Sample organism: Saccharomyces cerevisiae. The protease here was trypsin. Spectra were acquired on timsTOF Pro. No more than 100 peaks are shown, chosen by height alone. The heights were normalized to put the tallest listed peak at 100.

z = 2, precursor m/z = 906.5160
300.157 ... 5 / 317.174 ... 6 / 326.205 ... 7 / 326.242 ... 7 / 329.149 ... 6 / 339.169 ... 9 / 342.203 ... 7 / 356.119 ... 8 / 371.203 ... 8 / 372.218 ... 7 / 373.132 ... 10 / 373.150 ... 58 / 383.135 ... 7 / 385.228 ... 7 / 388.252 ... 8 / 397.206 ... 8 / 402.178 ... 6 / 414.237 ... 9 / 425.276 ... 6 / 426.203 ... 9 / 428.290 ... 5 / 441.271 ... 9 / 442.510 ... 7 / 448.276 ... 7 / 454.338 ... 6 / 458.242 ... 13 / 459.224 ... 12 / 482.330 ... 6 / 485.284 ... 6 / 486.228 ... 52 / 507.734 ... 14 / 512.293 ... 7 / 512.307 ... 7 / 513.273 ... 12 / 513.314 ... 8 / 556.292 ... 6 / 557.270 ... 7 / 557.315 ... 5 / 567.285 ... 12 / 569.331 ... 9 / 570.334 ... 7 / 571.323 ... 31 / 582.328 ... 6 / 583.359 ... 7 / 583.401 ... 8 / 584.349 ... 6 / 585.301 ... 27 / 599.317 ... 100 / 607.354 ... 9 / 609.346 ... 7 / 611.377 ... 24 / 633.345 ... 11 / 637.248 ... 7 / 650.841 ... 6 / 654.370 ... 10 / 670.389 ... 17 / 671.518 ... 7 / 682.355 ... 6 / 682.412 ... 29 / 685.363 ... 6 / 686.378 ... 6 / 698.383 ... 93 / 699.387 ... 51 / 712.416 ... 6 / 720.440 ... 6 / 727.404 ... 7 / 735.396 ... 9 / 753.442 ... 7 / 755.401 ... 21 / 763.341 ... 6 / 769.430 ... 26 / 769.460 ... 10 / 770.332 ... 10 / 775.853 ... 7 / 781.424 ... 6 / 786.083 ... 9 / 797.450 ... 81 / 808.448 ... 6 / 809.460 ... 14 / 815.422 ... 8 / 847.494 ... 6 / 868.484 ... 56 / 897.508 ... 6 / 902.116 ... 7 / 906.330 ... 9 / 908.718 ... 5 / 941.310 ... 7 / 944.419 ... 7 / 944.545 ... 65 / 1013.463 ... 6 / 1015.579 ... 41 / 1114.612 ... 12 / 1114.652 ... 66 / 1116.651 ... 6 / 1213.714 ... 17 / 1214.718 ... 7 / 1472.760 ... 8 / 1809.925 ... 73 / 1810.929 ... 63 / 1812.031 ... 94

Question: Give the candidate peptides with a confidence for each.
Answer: WADILVVAPLTANTLSK
Probability correct: 99%
Competing matches: n/a

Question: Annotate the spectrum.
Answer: int. ADI at 300.16; int. ILV at 326.24; int. DIL at 342.20; b(3) at 373.15; int. DILV at 441.27; y(4) at 448.28; a(4) at 458.24; b(4) at 486.23; a(5) at 571.32; b(5) at 599.32; y(12)(2+) at 607.35; y(6) at 633.35; a(6) at 670.39; b(6) at 698.38; b(6)+i at 699.39; y(14)(2+) at 720.44; y(15)-17(2+) at 769.46; b(7) at 797.45; y(8) at 847.49; b(8) at 868.48; precursor-18(2+) at 897.51; y(9) at 944.55; y(10) at 1015.58; y(11) at 1114.65; y(12) at 1213.71; y(12)+i at 1214.72; precursor at 1812.03

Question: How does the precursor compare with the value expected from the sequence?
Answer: The error is -1.0 ppm, given a calculated m/z of 906.5169.

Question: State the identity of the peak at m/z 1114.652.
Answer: m/z 1114.652, ion y(11), the last 11 residues (VAPLTANTLSK), charge 1+.

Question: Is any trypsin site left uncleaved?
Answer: It has none.